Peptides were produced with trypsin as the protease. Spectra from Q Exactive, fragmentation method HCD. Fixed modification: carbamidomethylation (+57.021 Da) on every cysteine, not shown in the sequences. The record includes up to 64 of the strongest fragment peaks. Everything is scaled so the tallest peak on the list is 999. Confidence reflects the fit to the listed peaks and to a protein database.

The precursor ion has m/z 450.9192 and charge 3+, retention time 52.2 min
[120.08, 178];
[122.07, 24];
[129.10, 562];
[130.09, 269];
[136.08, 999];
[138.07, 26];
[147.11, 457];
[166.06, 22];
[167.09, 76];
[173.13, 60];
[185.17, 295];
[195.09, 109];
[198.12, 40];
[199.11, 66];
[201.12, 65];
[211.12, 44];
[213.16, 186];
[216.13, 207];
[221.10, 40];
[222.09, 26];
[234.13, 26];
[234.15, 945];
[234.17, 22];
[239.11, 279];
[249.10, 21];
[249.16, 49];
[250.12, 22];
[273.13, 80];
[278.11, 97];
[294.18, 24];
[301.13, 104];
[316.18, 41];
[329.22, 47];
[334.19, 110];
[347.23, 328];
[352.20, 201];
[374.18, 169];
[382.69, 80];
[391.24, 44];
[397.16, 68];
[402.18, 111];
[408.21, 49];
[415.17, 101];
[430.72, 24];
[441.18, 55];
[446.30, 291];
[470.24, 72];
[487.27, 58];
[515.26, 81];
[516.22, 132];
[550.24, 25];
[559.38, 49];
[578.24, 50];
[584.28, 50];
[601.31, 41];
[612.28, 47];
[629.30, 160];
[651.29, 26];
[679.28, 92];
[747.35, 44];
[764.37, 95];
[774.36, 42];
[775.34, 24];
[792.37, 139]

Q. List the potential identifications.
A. ITHYNYLVLSK
Posterior probability: 99%
Other contenders: nothing close

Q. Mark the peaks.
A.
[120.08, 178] unassigned;
[122.07, 24] unassigned;
[129.10, 562] y1-H2O;
[130.09, 269] y1-NH3;
[136.08, 999] imm. Y;
[138.07, 26] unassigned;
[147.11, 457] y1;
[166.06, 22] unassigned;
[167.09, 76] unassigned;
[173.13, 60] int. LS-CO;
[185.17, 295] int. LV-CO;
[195.09, 109] unassigned;
[198.12, 40] unassigned;
[199.11, 66] unassigned;
[201.12, 65] int. LS;
[211.12, 44] int. TH-CO;
[213.16, 186] int. LV;
[216.13, 207] y2-H2O;
[221.10, 40] int. TH-H2O;
[222.09, 26] unassigned;
[234.13, 26] unassigned;
[234.15, 945] y2;
[234.17, 22] unassigned;
[239.11, 279] int. TH;
[249.10, 21] unassigned;
[249.16, 49] unassigned;
[250.12, 22] unassigned;
[273.13, 80] int. HY-CO;
[278.11, 97] int. YN;
[294.18, 24] unassigned;
[301.13, 104] int. HY;
[316.18, 41] unassigned;
[329.22, 47] y3-H2O;
[334.19, 110] b3-H2O;
[347.23, 328] y3;
[352.20, 201] b3;
[374.18, 169] unassigned;
[382.69, 80] unassigned;
[391.24, 44] unassigned;
[397.16, 68] unassigned;
[402.18, 111] int. THY;
[408.21, 49] unassigned;
[415.17, 101] int. HYN;
[430.72, 24] unassigned;
[441.18, 55] int. YNY;
[446.30, 291] y4;
[470.24, 72] unassigned;
[487.27, 58] a4;
[515.26, 81] b4;
[516.22, 132] int. THYN;
[550.24, 25] unassigned;
[559.38, 49] y5;
[578.24, 50] int. HYNY;
[584.28, 50] unassigned;
[601.31, 41] a5;
[612.28, 47] b5-NH3;
[629.30, 160] b5;
[651.29, 26] unassigned;
[679.28, 92] unassigned;
[747.35, 44] unassigned;
[764.37, 95] a6;
[774.36, 42] b6-H2O;
[775.34, 24] b6-NH3;
[792.37, 139] b6